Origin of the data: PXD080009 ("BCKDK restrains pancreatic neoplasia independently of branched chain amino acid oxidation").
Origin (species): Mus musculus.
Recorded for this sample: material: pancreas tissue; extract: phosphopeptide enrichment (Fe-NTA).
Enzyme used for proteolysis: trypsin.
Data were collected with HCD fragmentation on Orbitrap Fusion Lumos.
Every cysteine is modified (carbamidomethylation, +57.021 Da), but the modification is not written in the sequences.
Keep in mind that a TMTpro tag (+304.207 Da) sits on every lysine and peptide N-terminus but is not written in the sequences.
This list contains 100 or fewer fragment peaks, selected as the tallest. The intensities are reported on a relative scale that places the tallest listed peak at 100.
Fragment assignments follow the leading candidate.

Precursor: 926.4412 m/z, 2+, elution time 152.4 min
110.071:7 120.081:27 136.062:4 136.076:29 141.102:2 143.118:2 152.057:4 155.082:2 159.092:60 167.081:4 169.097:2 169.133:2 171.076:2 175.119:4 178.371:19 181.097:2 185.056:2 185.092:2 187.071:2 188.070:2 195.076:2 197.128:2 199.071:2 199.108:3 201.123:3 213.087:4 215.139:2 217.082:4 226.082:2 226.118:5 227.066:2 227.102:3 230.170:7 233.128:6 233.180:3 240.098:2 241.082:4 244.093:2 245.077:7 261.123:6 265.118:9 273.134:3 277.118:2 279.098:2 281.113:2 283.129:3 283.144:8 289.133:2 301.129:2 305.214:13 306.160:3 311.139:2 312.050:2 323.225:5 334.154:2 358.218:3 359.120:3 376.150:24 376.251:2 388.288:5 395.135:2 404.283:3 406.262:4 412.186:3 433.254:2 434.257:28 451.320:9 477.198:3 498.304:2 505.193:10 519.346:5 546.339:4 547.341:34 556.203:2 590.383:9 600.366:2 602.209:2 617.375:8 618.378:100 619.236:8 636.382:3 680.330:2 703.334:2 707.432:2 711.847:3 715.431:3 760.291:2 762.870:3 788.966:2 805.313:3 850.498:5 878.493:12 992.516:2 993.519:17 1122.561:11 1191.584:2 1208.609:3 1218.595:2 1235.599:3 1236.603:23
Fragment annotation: y2 at 283.129 | b1 at 434.257 | b2 at 547.341 | b3 at 618.378 | b4 at 715.431 | b5 at 878.493 | b6 at 993.519 | b7 at 1122.561 | b8 at 1236.603 | y2-H2O at 265.118 | y3-H2O at 412.186 | b3-H2O at 600.366 | b8-H2O at 1218.595 | a1 at 406.262 | a2 at 519.346 | a3 at 590.383 | a5 at 850.498 | a8 at 1208.609 | AP-CO internal at 141.102 | AP internal at 169.097 | DE-CO internal at 217.082 | EN-H2O internal at 226.082 | DE-H2O internal at 227.066 | PY-CO internal at 233.128 | EN internal at 244.093 | DE internal at 245.077 | PY internal at 261.123 | NW-CO internal at 273.134 | YD internal at 279.098 | FY-CO internal at 283.144 | NW internal at 301.129 | WF-CO internal at 306.160 | FY internal at 311.139 | WF internal at 334.154 | DEN internal at 359.120 | PYD internal at 376.150 | PYDE internal at 505.193 | PYDEN internal at 619.236 | PYDENW internal at 805.313 | F immonium at 120.081 | Y immonium at 136.076 | W immonium at 159.092 | intact tag at 305.214
Best candidate: ELAPYDENWFYT
Match probability: 0.99
Runners-up: none in contention
Modified residues: only the fixed ones; Theoretical neutral mass: 1850.8688 Da; Error: -0.5 ppm; Intensity explained: 74%; Bonds covered: 9 of 11; Protein match: Small ribosomal subunit protein eS19 (Rps19, Q9CZX8); Residues: 44-55; Neutral mass: 1850.868 Da; Order taken from the database: W9-F10, Y11-T12